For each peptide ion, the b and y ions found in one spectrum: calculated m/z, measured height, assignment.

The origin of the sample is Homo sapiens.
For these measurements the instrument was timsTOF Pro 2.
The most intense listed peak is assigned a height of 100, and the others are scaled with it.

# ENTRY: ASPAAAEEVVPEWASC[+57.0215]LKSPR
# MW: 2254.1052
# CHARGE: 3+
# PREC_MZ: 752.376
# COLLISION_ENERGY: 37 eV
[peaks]
m/z 256.129 intensité 36 <b3> | m/z 359.204 intensité 33 <y3> | m/z 398.203 intensité 36 <b5> | m/z 424.226 intensité 100 <y7 2+> | m/z 469.241 intensité 61 <b6> | m/z 552.785 intensité 47 <y9 2+>
m/z 600.383 intensité 45 <y5> | m/z 617.306 intensité 49 <y10 2+> | m/z 665.832 intensité 12 <y11 2+> | m/z 715.366 intensité 13 <y12 2+> | m/z 760.413 intensité 14 <y6> | m/z 764.901 intensité 64 <y13 2+>
m/z 829.422 intensité 60 <y14 2+> | m/z 893.943 intensité 27 <y15 2+> | m/z 918.483 intensité 12 <y8> | m/z 964.980 intensité 38 <y17 2+> | m/z 1330.657 intensité 53 <y11> | m/z 1429.726 intensité 31 <y12>

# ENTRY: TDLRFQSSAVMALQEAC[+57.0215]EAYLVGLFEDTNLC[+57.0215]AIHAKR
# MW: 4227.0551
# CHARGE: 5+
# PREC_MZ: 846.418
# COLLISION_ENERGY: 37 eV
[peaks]
m/z 303.214 intensité 23 <y2> | m/z 374.251 intensité 12 <y3> | m/z 428.235 intensité 26 <y7 2+> | m/z 468.233 intensité 36 <b8 2+> | m/z 484.777 intensité 61 <y8 2+> | m/z 486.267 intensité 65 <b4>
m/z 503.751 intensité 47 <b9 2+> | m/z 511.310 intensité 75 <y4> | m/z 541.798 intensité 23 <y9 2+> | m/z 553.285 intensité 78 <b10 2+> | m/z 592.322 intensité 100 <y10 2+> | m/z 618.806 intensité 22 <b11 2+>
m/z 624.394 intensité 23 <y5> | m/z 649.835 intensité 25 <y11 2+> | m/z 654.324 intensité 53 <b12 2+> | m/z 695.431 intensité 29 <y6> | m/z 710.866 intensité 60 <b13 2+> | m/z 714.357 intensité 28 <y12 2+>
m/z 761.394 intensité 28 <b6> | m/z 774.896 intensité 29 <b14 2+> | m/z 787.891 intensité 76 <y13 2+> | m/z 839.417 intensité 42 <b15 2+> | m/z 844.433 intensité 29 <y14 2+> | m/z 855.462 intensité 12 <y7>
m/z 872.944 intensité 69 <y15 2+> | m/z 922.478 intensité 61 <y16 2+> | m/z 935.458 intensité 46 <b8> | m/z 968.546 intensité 22 <y8> | m/z 979.020 intensité 10 <y17 2+> | m/z 1006.495 intensité 23 <b9>
m/z 1054.991 intensité 80 <b19 2+> | m/z 1060.552 intensité 90 <y18 2+> | m/z 1082.589 intensité 11 <y9> | m/z 1105.564 intensité 48 <b10> | m/z 1160.591 intensité 31 <y20 2+> | m/z 1183.636 intensité 22 <y10>
m/z 1236.604 intensité 11 <b11> | m/z 1240.607 intensité 27 <y21 2+> | m/z 1242.599 intensité 10 <b22 2+> | m/z 1276.125 intensité 43 <y22 2+> | m/z 1307.641 intensité 24 <b12> | m/z 1340.646 intensité 43 <y23 2+>
m/z 1420.725 intensité 12 <b13> | m/z 1427.706 intensité 30 <y12> | m/z 1548.784 intensité 23 <b14>

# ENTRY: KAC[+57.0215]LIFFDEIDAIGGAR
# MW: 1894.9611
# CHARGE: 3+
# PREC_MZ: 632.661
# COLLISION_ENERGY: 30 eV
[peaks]
m/z 330.177 intensité 14 <y7 2+> | m/z 360.199 intensité 76 <y4> | m/z 473.283 intensité 31 <y5> | m/z 544.320 intensité 35 <y6> | m/z 586.338 intensité 39 <b5> | m/z 659.347 intensité 100 <y7>
m/z 676.831 intensité 70 <b11 2+> | m/z 733.407 intensité 17 <b6> | m/z 772.431 intensité 31 <y8> | m/z 901.474 intensité 20 <y9> | m/z 995.502 intensité 14 <b8> | m/z 1016.501 intensité 15 <y10>

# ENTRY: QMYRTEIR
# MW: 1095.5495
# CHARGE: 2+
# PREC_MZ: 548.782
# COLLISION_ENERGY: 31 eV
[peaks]
m/z 260.106 intensité 18 <b2> | m/z 288.203 intensité 100 <y2> | m/z 417.246 intensité 23 <y3> | m/z 518.293 intensité 82 <y4> | m/z 579.271 intensité 9 <b4> | m/z 680.318 intensité 23 <b5>
m/z 809.361 intensité 88 <b6> | m/z 837.458 intensité 37 <y6> | m/z 922.445 intensité 21 <b7>

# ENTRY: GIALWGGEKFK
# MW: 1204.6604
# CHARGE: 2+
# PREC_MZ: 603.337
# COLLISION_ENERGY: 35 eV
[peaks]
m/z 242.150 intensité 60 <b3> | m/z 294.181 intensité 63 <y2> | m/z 355.234 intensité 45 <b4> | m/z 422.276 intensité 24 <y3> | m/z 541.313 intensité 26 <b5> | m/z 598.335 intensité 21 <b6>
m/z 608.340 intensité 49 <y5> | m/z 665.362 intensité 100 <y6> | m/z 851.441 intensité 72 <y7> | m/z 964.525 intensité 48 <y8> | m/z 1035.562 intensité 25 <y9>

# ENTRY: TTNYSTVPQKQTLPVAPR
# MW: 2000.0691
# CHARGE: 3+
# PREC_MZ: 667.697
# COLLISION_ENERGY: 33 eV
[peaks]
m/z 270.169 intensité 17 <y5 2+> | m/z 317.146 intensité 28 <b3> | m/z 343.209 intensité 15 <y3> | m/z 442.277 intensité 15 <y4> | m/z 480.209 intensité 13 <b4> | m/z 505.311 intensité 60 <y9 2+>
m/z 539.330 intensité 77 <y5> | m/z 569.341 intensité 50 <y10 2+> | m/z 617.867 intensité 100 <y11 2+> | m/z 652.414 intensité 33 <y6> | m/z 717.925 intensité 14 <y13 2+> | m/z 753.462 intensité 19 <y7>
m/z 761.441 intensité 18 <y14 2+> | m/z 780.407 intensité 8 <b14 2+> | m/z 842.973 intensité 36 <y15 2+> | m/z 881.520 intensité 6 <y8> | m/z 899.994 intensité 29 <y16 2+> | m/z 950.518 intensité 28 <y17 2+>
m/z 1009.615 intensité 17 <y9> | m/z 1234.727 intensité 8 <y11> | m/z 1248.622 intensité 13 <b11> | m/z 1521.875 intensité 14 <y14>

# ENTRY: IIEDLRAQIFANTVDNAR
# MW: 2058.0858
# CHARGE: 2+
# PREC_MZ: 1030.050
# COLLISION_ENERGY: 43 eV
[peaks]
m/z 360.199 intensité 100 <y3> | m/z 675.342 intensité 49 <y6> | m/z 740.430 intensité 22 <b6> | m/z 860.422 intensité 44 <y8> | m/z 1699.901 intensité 22 <b15>

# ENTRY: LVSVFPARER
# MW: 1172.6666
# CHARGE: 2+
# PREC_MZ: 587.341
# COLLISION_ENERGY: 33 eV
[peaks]
m/z 213.160 intensité 81 <b2> | m/z 300.192 intensité 73 <b3> | m/z 304.162 intensité 100 <y2> | m/z 399.260 intensité 13 <b4> | m/z 460.263 intensité 35 <y3> | m/z 531.300 intensité 64 <y4>
m/z 546.329 intensité 39 <b5> | m/z 628.353 intensité 87 <y5> | m/z 775.421 intensité 32 <y6> | m/z 874.489 intensité 29 <y7> | m/z 961.521 intensité 35 <y8>

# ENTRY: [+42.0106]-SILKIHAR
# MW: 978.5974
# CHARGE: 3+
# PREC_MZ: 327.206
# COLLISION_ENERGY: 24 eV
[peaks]
m/z 312.701 intensité 29 <y5 2+> | m/z 383.215 intensité 40 <y3> | m/z 496.299 intensité 100 <y4> | m/z 624.394 intensité 33 <y5> | m/z 737.478 intensité 63 <y6>

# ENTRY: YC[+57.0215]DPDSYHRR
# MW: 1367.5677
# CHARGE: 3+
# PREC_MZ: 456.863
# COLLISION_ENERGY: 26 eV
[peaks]
m/z 359.691 intensité 67 <y5 2+> | m/z 417.204 intensité 55 <y6 2+> | m/z 465.731 intensité 100 <y7 2+> | m/z 468.279 intensité 25 <y3> | m/z 523.244 intensité 31 <y8 2+> | m/z 603.259 intensité 42 <y9 2+>
m/z 718.374 intensité 7 <y5> | m/z 833.401 intensité 30 <y6>

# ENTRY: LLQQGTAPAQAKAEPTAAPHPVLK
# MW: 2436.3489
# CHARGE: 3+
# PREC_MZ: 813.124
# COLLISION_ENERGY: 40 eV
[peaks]
m/z 355.234 intensité 100 <b3> | m/z 456.318 intensité 16 <y4> | m/z 483.293 intensité 27 <b4> | m/z 515.806 intensité 31 <y10 2+> | m/z 690.430 intensité 22 <y6> | m/z 899.005 intensité 70 <y18 2+>
m/z 978.039 intensité 53 <y20 2+> | m/z 1030.604 intensité 37 <y10> | m/z 1042.068 intensité 76 <y21 2+> | m/z 1106.098 intensité 57 <y22 2+> | m/z 1159.647 intensité 11 <y11> | m/z 1358.779 intensité 37 <y13>

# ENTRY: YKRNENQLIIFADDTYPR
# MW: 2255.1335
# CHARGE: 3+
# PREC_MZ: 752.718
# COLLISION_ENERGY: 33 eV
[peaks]
m/z 467.230 intensité 43 <b7 2+> | m/z 492.725 intensité 29 <y8 2+> | m/z 523.773 intensité 32 <b8 2+> | m/z 536.283 intensité 20 <y4> | m/z 549.267 intensité 70 <y9 2+> | m/z 562.310 intensité 35 <b4>
m/z 580.315 intensité 100 <b9 2+> | m/z 636.857 intensité 72 <b10 2+> | m/z 651.310 intensité 21 <y5> | m/z 691.352 intensité 20 <b5> | m/z 710.391 intensité 40 <b11 2+> | m/z 803.423 intensité 39 <b13 2+>
m/z 837.374 intensité 10 <y7> | m/z 911.460 intensité 37 <b15 2+> | m/z 984.442 intensité 48 <y8> | m/z 1046.538 intensité 22 <b8> | m/z 1097.526 intensité 21 <y9> | m/z 1210.610 intensité 41 <y10>
m/z 1323.694 intensité 10 <y11>

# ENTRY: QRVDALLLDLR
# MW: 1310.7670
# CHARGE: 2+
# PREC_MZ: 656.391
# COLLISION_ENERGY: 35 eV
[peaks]
m/z 285.167 intensité 24 <b2> | m/z 288.203 intensité 84 <y2> | m/z 384.235 intensité 34 <b3> | m/z 403.230 intensité 25 <y3> | m/z 499.262 intensité 36 <b4> | m/z 516.314 intensité 38 <y4>
m/z 570.299 intensité 64 <b5> | m/z 629.398 intensité 32 <y5> | m/z 683.383 intensité 44 <b6> | m/z 742.482 intensité 46 <y6> | m/z 796.468 intensité 48 <b7> | m/z 813.519 intensité 53 <y7>
m/z 909.552 intensité 22 <b8> | m/z 928.546 intensité 22 <y8> | m/z 1024.579 intensité 100 <b9> | m/z 1027.615 intensité 11 <y9>